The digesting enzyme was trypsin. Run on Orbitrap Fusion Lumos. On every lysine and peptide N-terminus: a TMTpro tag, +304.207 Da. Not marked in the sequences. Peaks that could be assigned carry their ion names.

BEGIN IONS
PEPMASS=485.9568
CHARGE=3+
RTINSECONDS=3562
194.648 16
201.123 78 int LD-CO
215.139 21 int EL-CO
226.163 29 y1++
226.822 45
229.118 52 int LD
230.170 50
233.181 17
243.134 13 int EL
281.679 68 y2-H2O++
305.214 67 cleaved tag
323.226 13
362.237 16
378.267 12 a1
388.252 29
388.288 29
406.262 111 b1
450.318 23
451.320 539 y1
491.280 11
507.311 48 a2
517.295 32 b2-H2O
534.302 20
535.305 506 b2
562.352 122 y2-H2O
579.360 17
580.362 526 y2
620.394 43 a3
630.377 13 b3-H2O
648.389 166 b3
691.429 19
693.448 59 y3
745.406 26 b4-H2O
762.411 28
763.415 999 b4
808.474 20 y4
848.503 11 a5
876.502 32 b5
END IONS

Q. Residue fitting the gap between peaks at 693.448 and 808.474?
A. The observed gap, 115.026, agrees with the residue mass of aspartate (D), 115.027.

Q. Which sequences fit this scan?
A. TELDIEK - 99%

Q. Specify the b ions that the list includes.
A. b1, b2, b3, b4 and b5.